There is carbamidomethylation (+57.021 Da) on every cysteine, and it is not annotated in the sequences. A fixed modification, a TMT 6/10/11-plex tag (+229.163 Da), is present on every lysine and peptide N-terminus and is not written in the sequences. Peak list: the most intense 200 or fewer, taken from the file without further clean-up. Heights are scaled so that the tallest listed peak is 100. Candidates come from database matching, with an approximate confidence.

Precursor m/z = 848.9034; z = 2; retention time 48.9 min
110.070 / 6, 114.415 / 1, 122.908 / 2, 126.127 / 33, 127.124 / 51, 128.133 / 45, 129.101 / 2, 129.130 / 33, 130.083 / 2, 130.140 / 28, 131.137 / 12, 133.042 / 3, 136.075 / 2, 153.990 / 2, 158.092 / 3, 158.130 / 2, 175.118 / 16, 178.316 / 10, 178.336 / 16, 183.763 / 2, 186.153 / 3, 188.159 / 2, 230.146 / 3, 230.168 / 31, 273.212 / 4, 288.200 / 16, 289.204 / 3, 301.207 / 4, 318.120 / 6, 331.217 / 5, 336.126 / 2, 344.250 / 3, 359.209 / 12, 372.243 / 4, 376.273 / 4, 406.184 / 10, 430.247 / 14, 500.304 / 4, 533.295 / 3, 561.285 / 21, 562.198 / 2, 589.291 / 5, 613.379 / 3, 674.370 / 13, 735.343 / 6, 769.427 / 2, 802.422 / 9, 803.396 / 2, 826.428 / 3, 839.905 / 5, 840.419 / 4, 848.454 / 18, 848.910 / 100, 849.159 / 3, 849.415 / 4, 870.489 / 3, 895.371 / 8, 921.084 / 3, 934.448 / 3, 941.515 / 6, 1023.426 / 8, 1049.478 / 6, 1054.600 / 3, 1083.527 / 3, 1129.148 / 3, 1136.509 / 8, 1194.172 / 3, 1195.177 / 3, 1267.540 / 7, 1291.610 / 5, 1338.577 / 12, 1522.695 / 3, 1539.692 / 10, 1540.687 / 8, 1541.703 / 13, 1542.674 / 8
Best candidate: EAMIQCSLEACR, probability 0.99
PTMs: only the fixed ones | Molecular formula: C65[13C]4H118N19[15N]O23S3 | Monoisotopic mass: 1695.7945 Da | Share of listed intensity explained: 57% | Bond coverage: 9 of 11 | From protein: Kanadaptin (SLC4A1AP, Q9BWU0) | Position in protein: 371-382 | Order not fixed by the main ion series: L8-E9, A10-C11
Peak assignments: 126.127 reporter | 127.124 reporter | 128.133 reporter | 129.130 reporter | 130.140 reporter | 131.137 reporter | 133.042 C(cam) immonium | 158.092 y1-NH3 | 175.118 y1 | 230.168 intact tag | 318.120 y2-NH3 | 331.217 a1 | 359.209 b1 | 406.184 y3 | 430.247 b2 | 533.295 a3 | 561.285 b3 | 674.370 b4 | 735.343 y6 | 802.422 b5 | 839.905 p-H2O(2+) | 895.371 y7 | 1023.426 y8 | 1049.478 b7 | 1136.509 y9 | 1267.540 y10 | 1291.610 b9 | 1338.577 y11 | 1522.695 b11

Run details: Origin (species): Homo sapiens. Sample conditions: material: cultured cells. Proteolysis: trypsin. The measurements used Orbitrap Fusion Lumos as the mass spectrometer and HCD for fragmentation.